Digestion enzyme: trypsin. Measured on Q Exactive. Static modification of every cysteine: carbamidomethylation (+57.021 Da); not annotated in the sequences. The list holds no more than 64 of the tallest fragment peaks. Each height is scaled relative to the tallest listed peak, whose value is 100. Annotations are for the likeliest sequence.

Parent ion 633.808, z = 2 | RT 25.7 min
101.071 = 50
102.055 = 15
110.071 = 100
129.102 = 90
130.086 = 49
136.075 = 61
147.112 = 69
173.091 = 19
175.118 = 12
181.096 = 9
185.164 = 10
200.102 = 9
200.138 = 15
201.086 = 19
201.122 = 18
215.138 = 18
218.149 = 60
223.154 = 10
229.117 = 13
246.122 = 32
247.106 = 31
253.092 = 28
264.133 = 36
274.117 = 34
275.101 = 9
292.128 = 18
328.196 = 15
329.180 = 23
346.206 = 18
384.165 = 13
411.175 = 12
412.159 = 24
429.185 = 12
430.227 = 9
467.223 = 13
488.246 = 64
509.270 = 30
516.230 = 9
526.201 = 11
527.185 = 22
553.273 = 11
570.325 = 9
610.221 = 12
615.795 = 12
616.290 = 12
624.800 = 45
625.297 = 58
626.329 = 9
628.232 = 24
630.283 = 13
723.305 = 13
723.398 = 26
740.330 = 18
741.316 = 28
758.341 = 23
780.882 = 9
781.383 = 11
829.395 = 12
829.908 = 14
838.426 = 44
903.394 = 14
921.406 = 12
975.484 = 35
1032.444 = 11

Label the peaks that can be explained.
  110.07 immonium H
  129.10 y1-18
  147.11 y1
  488.25 y8^2
  136.08 immonium Y
  218.15 y2
  625.30 precursor-17^2
  101.07 a1
  130.09 y1-17
  624.80 precursor-18^2
  838.43 y7
  264.13 a2
  975.48 y8
  274.12 b2-18
  509.27 y4
  253.09 int(HD)
  741.32 b6-17
  723.40 y6
  412.16 b3-17
  628.23 b5-17
  758.34 b6
  329.18 y3-17
  527.19 b4-17
  201.12 y2-17
  740.33 b6-18
  215.14 int(TL)
  346.21 y3
  292.13 b2
  200.14 y2-18
  328.20 y3-18
  903.39 b7-18
  467.22 int(HDTL)
  429.19 b3
  411.18 b3-18
  921.41 b7
  526.20 b4-18
  1032.44 b8-17
  200.10 int(QA)
  516.23 b8-18^2
  275.10 b2-17

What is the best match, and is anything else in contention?
- QYHDTLYQAK (confident)